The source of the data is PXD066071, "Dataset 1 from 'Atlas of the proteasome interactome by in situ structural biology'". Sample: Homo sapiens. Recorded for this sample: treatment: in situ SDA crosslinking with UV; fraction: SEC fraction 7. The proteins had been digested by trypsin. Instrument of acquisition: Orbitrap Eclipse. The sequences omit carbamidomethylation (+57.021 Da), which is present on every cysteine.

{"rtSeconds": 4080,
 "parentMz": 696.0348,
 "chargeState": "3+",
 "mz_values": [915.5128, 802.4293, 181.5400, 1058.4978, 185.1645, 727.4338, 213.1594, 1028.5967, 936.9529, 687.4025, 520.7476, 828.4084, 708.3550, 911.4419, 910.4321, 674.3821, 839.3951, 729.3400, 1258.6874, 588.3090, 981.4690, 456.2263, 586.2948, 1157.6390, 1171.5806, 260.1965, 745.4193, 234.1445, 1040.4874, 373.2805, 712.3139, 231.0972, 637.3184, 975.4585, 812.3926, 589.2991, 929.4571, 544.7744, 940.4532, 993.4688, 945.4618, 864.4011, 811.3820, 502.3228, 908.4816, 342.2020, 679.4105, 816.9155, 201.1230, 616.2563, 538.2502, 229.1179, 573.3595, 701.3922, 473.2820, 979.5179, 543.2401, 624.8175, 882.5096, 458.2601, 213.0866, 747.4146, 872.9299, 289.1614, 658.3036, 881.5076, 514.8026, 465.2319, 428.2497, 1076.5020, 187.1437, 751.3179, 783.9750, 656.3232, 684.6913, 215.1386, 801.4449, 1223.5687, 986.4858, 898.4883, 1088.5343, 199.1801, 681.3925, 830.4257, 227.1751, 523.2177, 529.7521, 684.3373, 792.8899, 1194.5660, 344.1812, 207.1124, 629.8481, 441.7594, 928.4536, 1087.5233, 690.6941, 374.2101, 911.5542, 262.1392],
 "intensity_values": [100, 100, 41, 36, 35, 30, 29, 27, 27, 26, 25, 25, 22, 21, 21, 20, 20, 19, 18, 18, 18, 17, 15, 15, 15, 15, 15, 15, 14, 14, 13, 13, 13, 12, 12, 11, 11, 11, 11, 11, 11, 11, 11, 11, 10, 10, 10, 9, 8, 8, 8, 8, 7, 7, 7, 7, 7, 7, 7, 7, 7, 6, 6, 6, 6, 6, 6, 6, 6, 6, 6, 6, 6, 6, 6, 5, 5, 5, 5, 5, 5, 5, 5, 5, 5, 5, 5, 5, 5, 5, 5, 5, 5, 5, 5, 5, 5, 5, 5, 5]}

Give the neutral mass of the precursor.
The value is 2085.083 Da, the product of (m/z − 1.00728) and 3.

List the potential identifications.
IVENSDAVTEILN[+0.9840]NAELLK (confidence 95%) / IVENSDAVTEILNN[+0.9840]AELLK (confidence 5%)
The peaks do not settle the modification site.

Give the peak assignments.
ion	m/z
y8	915.5128
y7	802.4293
b10	1058.4978
a2	185.1645
b2	213.1594
y9	1028.5967
y6	687.4025
b8	828.4084
b9-H2O	911.4419
b7	729.3400
y11	1258.6874
y10	1157.6390
b11	1171.5806
y2	260.1965
b10-H2O	1040.4874
y3	373.2805
b7-NH3	712.3139
int. TE	231.0972
b9	929.4571
b8-NH3	811.3820
y4	502.3228
b3	342.2020
int. VT	201.1230
int. VE	229.1179
y5	573.3595
y8 2+	458.2601
int. TE-H2O	213.0866
b6	658.3036
y9 2+	514.8026
y3 2+	187.1437
y8-NH3	898.4883
int. IL-CO	199.1801
int. IL	227.1751
int. TEI	344.1812
y11 2+	629.8481

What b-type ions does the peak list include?
b2, b3, b6, b7, b8, b9, b10 and b11.

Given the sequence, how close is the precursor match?
The error is -0.7 ppm relative to the theoretical m/z of 696.0353.

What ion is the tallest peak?
m/z: 915.5128 | Ion: y8 | Description: the last 8 residues (LNNAELLK), charge 1+

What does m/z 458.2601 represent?
m/z 458.2601 is due to y8 2+, that is, the last 8 residues (LNNAELLK), charge 2+.